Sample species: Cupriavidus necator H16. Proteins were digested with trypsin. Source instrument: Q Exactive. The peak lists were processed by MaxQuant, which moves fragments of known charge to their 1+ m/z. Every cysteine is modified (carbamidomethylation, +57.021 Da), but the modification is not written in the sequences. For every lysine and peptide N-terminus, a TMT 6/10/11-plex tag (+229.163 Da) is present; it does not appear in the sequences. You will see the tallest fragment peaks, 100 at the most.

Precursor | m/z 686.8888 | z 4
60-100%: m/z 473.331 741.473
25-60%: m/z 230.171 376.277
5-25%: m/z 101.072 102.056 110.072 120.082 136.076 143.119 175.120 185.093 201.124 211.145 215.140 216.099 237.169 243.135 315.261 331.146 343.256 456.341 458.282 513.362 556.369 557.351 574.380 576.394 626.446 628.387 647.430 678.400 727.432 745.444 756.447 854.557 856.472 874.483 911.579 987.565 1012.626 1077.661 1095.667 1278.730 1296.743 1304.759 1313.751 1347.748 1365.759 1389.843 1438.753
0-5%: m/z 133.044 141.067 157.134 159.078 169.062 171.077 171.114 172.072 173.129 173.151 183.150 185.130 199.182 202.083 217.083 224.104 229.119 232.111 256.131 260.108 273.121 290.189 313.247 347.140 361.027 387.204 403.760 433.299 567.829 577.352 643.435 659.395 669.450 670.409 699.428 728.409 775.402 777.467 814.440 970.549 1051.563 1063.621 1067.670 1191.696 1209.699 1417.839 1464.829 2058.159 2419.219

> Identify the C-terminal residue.
Lysine, symbol K.

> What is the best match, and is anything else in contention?
1) IIGIDLGTTNSCVAILEGNTPK (prob. 0.99)

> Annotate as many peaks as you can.
y1 +K (376.277); y2 +P (473.331); y2^2 (237.169); y3 +T (574.380); y5 +GN (745.444); y6 +E (874.483); y7 +L (987.565); b1 +I (343.256); b2 +I (456.341); b3 +G (513.362); b4 +I (626.446); b5 +D (741.473); b6 +L (854.557); b7 +G (911.579); b8 +T (1012.626); y3-18 (556.369); y3-17 (557.351); y4-18 (670.409); y5-18 (727.432); y6-18 (856.472); y7-17 (970.549); b9-18 (1095.667); b10-18 (1209.699); b11-18 (1296.743); a1 (315.261); int. GT-18 (141.067); int. IG-28 (143.119); int. AI-28 (157.134); int. GT (159.078); int. IG (171.114); int. GN (172.072); int. AI (185.130); int. ID-28 (201.124); int. NS (202.083); int. LE-28 (215.140); int. TN (216.099); int. ID (229.119); int. CV-28 (232.111); int. LE (243.135); int. CV (260.108); int. GNT (273.121); int. CVA (331.146); int. SCV (347.140); E immonium (102.056); C(cam) immonium (133.044); whole tag (230.171)

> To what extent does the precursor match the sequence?
The error is +2.4 ppm relative to the theoretical m/z of 686.8872.

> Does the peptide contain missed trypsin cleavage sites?
Zero.